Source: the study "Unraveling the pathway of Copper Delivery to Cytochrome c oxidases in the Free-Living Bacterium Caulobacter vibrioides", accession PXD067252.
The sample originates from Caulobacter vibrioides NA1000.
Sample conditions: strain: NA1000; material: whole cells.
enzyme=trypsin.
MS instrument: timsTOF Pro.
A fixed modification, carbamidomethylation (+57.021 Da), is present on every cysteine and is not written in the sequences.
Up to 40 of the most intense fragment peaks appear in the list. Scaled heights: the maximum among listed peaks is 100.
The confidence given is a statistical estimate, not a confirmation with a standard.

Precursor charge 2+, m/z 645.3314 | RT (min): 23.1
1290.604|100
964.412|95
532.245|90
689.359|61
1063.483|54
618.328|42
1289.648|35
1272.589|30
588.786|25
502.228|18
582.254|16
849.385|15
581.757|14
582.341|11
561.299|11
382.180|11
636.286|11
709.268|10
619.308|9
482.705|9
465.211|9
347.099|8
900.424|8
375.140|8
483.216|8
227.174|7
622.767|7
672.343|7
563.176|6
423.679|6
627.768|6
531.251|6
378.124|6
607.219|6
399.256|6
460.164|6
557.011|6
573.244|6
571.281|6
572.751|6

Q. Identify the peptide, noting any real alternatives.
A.
1. ILVN[+0.9840]CAGTGNAAK (99%)

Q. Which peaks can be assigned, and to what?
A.
- b(2), 227.17
- int. N[+0.9840]CA, 347.10
- y(10)^2, 482.71
- y(11)^2, 532.25
- y(6), 561.30
- y(12)^2, 588.79
- y(7), 618.33
- b(6), 672.34
- y(8), 689.36
- y(9), 849.39
- y(10), 964.41
- y(11), 1063.48
- precursor, 1289.65